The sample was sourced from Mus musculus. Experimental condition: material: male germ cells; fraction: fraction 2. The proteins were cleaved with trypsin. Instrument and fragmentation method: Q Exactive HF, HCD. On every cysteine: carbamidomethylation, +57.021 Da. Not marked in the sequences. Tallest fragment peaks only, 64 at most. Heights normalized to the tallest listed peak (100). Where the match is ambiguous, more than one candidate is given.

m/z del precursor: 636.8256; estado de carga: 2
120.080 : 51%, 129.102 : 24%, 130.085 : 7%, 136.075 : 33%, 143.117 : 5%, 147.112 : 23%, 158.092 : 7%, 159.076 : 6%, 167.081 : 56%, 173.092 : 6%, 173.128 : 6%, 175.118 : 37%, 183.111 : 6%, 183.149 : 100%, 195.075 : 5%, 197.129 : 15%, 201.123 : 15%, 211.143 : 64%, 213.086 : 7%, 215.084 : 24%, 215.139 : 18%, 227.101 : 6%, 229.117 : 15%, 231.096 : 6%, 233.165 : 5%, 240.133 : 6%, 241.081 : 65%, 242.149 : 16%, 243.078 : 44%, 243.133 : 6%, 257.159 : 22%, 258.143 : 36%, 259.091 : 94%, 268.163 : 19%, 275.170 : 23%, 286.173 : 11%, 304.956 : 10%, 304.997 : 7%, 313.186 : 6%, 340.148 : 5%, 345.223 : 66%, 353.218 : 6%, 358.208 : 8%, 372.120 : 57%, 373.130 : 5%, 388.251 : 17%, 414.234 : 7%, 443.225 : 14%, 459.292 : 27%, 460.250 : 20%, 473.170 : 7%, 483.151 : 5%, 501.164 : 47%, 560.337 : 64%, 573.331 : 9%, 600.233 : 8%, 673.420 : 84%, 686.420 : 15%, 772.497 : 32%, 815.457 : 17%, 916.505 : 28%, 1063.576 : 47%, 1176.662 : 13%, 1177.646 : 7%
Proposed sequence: (pyro)-QMEEVLTALQK
Estimated confidence: confident
Theoretical neutral mass: 1271.6431 Da
Precursor mass error: -5.1 ppm
Matched intensity: 39%
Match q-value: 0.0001
Neutral mass: 1271.637 Da
Order taken from the database: Q1-M2
Marked peaks: y1 = 147.112, y2 = 275.170, y3 = 388.251, y4 = 459.292, y5 = 560.337, y6 = 673.420, y7 = 772.497, b2 = 243.078, b3 = 372.120, b4 = 501.164, b5 = 600.233, y1-H2O = 129.102, y1-NH3 = 130.085, y2-H2O = 257.159, y2-NH3 = 258.143, b4-H2O = 483.151, a2 = 215.084, a4 = 473.170, int. LTA-H2O = 268.163, int. LTA = 286.173, int. ALQ = 313.186, int. TALQ = 414.234